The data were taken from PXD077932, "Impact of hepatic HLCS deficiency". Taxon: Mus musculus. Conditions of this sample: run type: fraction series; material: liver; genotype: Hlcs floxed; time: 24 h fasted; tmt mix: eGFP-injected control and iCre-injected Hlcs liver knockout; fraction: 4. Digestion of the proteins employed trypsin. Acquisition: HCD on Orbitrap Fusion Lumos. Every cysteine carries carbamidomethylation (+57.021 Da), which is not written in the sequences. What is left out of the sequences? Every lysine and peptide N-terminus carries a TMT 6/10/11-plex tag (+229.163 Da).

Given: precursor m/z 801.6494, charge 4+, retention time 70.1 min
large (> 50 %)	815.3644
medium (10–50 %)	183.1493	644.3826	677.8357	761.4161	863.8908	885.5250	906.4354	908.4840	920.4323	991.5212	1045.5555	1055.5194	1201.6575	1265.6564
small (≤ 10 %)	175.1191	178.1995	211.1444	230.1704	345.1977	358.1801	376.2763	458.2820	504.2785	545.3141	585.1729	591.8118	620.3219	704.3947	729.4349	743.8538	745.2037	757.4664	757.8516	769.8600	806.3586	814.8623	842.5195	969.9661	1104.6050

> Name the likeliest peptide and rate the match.
DISVLQCHGDCDPLVPLM[Oxidation]FGSLTVER
Estimated probability: 0.99
Runners-up: none found

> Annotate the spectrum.
- 175.1191: y1
- 183.1493: internal-PL-CO
- 211.1444: internal-PL
- 230.1704: intact tag
- 345.1977: b1
- 358.1801: internal-PLM[Oxidation]
- 458.2820: b2
- 504.2785: y4
- 545.3141: b3
- 591.8118: b8++
- 620.3219: b9++
- 644.3826: b4
- 677.8357: b10++
- 704.3947: y6
- 757.4664: b5
- 757.8516: b11++
- 761.4161: y7
- 806.3586: b12-H2O++
- 815.3644: b12++
- 863.8908: b13++
- 885.5250: b6
- 908.4840: y8
- 920.4323: b14++
- 969.9661: b15++
- 991.5212: y9-CH4SO
- 1045.5555: b7
- 1055.5194: y9
- 1104.6050: y10-CH4SO
- 1201.6575: y11-CH4SO
- 1265.6564: y11

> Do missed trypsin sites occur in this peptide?
No site was missed.